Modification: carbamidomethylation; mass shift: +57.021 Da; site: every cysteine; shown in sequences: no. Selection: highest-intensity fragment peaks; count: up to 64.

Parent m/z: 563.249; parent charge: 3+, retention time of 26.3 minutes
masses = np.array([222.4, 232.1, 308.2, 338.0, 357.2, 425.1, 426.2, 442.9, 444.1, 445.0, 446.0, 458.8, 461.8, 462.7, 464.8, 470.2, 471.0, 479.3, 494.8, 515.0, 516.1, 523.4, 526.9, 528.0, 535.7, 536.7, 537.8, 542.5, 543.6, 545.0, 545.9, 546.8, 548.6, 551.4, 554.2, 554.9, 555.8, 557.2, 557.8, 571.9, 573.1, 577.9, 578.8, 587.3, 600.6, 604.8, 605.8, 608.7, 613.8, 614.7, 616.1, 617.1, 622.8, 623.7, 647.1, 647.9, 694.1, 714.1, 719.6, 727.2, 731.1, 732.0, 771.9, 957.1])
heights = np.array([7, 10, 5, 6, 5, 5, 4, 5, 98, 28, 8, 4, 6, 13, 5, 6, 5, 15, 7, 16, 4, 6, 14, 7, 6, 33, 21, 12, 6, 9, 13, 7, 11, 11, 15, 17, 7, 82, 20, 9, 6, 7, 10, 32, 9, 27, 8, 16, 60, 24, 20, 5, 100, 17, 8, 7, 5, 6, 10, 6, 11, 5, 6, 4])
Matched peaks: {"y2": 232.1, "y4": 444.1, "y4+i": 445.0, "b9(2+)": 479.3, "y5": 515.0, "b10(2+)": 536.7, "prec-H2O(3+)": 557.2, "b11(2+)": 587.3, "b12-H2O(2+)": 613.8, "y6": 616.1, "b12(2+)": 622.8, "b14-H2O(2+)": 719.6, "y7": 731.1, "y7+i": 732.0}
Peptide candidates:
1) TSHETTGGWDTAPDGR | 99%
Molecular formula: C69H102N22O28
Calculated mass: 1686.7234 Da
Explained intensity: 53%
Specificity: one end was not made by the enzyme

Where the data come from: The proteins underwent trypsin digestion. The technique used to fragment the peptides was CID. Expect fragment mass errors of up to 0.5 m/z.